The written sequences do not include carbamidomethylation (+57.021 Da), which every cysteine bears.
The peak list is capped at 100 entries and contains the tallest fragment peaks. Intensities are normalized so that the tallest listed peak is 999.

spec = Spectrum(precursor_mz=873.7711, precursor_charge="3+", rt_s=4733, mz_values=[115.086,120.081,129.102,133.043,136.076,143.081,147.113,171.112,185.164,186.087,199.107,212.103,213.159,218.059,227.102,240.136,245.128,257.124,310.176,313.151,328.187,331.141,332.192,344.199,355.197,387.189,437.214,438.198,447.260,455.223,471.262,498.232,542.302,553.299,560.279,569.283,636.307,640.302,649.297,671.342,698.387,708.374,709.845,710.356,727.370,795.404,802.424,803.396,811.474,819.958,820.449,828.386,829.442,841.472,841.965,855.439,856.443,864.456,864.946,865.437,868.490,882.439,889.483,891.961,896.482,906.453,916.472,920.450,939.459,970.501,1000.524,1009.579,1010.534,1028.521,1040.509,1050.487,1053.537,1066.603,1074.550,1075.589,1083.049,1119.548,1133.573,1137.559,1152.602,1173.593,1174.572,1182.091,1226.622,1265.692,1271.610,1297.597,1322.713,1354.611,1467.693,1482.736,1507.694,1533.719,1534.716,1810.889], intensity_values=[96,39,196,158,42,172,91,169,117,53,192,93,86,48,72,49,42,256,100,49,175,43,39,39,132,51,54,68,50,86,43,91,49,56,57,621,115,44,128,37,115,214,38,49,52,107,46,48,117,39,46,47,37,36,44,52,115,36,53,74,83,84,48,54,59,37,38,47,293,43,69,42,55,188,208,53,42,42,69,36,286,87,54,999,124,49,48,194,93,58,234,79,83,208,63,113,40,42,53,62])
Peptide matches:
- AANPTPEKPFVLGCPTGSSPLGMYK | confident, 99%
PTMs: only the fixed ones
Chemical formula: C117H183N29O35S2
Calculated monoisotopic mass: 2618.2873 Da
Precursor error: +1.6 ppm
Backbone bonds with an ion: 18 of 24
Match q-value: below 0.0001
Measured neutral mass: 2618.291 Da
Marked peaks:
| m/z | ion |
|---|---|
| 147.113 | y1 |
| 310.176 | y2 |
| 498.232 | y4 |
| 708.374 | y6 |
| 795.404 | y7 |
| 882.439 | y8 |
| 939.459 | y9 |
| 1040.509 | y10 |
| 1137.559 | y11 |
| 569.283 | y11 2+ |
| 1297.597 | y12 |
| 649.297 | y12 2+ |
| 1354.611 | y13 |
| 1467.693 | y14 |
| 1810.889 | y17 |
| 1083.049 | y20 2+ |
| 1133.573 | y21 2+ |
| 1182.091 | y22 2+ |
| 143.081 | b2 |
| 257.124 | b3 |
| 455.223 | b5 |
| 1053.537 | b10 |
| 1152.602 | b11 |
| 1265.692 | b12 |
| 1322.713 | b13 |
| 1482.736 | b14 |
| 129.102 | y1-H2O |
| 1119.548 | y11-H2O |
| 560.279 | y11-H2O 2+ |
| 437.214 | b5-H2O |
| 438.198 | b5-NH3 |
| 115.086 | a2 |
| 171.112 | int(LG) |
| 185.164 | int(VL-CO) |
| 186.087 | int(AN) |
| 199.107 | int(PT) |
| 212.103 | int(NP) |
| 213.159 | int(VL) |
| 218.059 | int(GC) |
| 227.102 | int(PE) |
| 245.128 | int(PF) |
| 313.151 | int(NPT) |
| 331.141 | int(LGC) |
| 344.199 | int(PFV) |
| 355.197 | int(PEK) |
| 553.299 | int(PTPEK) |
| 698.387 | int(PEKPFV) |
| 120.081 | Imm-F |
| 133.043 | Imm-C(cam) |
| 136.076 | Imm-Y |

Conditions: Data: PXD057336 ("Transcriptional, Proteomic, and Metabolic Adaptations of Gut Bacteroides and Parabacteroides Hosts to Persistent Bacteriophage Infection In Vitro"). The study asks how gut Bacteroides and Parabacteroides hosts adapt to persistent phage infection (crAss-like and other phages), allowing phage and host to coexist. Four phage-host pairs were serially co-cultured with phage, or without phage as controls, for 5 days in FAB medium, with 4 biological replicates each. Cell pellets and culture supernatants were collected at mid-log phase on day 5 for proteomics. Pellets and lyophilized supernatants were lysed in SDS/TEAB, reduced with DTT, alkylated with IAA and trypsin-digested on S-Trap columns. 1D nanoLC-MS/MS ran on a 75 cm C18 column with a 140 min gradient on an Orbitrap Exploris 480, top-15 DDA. Digestion enzyme: trypsin. Setup: Orbitrap Exploris 480, HCD.